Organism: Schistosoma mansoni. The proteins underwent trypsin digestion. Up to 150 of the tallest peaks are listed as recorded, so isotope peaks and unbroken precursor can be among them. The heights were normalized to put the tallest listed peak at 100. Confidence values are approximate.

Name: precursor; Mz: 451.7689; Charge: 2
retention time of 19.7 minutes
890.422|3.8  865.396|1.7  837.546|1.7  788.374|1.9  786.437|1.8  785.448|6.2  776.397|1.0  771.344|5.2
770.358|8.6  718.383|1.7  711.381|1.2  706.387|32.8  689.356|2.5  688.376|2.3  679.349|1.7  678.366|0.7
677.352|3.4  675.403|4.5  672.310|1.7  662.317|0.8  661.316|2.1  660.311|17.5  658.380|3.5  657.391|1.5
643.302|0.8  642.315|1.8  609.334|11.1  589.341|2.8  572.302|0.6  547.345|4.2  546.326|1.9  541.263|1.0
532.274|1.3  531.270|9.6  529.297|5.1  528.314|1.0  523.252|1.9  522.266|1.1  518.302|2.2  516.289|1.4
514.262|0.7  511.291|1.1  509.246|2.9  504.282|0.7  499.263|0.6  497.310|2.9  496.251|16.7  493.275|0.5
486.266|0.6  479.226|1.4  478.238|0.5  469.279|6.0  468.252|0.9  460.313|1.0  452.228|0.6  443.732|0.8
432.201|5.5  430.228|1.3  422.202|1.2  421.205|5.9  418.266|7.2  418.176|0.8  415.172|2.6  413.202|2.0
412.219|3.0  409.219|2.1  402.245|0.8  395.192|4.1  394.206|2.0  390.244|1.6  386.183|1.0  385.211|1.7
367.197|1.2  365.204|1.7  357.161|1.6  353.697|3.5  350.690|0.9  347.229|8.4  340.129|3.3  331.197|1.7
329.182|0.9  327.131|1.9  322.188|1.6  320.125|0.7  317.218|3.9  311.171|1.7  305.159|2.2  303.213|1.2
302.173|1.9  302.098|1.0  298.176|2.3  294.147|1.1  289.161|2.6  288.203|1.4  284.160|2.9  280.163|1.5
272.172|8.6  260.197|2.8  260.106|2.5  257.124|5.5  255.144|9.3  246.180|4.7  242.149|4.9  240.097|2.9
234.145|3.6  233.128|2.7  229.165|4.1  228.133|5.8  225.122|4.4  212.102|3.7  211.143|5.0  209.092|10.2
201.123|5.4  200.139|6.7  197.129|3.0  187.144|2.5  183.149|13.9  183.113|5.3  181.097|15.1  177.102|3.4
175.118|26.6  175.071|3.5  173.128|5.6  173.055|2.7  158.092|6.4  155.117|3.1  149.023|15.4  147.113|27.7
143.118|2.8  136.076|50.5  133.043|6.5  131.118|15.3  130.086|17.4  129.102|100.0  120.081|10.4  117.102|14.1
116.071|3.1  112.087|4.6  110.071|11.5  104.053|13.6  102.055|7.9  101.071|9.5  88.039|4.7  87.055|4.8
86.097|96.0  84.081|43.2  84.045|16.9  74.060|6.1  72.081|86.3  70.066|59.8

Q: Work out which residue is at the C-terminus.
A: That is lysine (K).

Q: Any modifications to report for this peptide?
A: The answer is no.

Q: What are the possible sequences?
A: VQQSITVK
How sure: high
Close rivals: none found

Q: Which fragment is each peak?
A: immonium V at 72.081, immonium T at 74.060, immonium Q-NH3 at 84.045, immonium K-NH3 at 84.081, immonium L/I at 86.097, immonium Q at 101.071, y1-H2O at 129.102, y1-NH3 at 130.086, y1 at 147.113, a2 at 200.139, b2 at 228.133, y2 at 246.180, int(SIT-H2O) at 284.160, int(SIT) at 302.173, int(QSI-H2O) at 311.171, int(QSI) at 329.182, y3 at 347.229, int(QSIT) at 430.228, y4 at 460.313, y5 at 547.345, y6-H2O at 657.391, y6-NH3 at 658.380, y6 at 675.403, y7-H2O at 785.448, y7-NH3 at 786.437

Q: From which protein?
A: non-specific serine/threonine protein kinase (A0A5K4ELN3), residues 394 to 401; number of other genes with the same peptide: 1.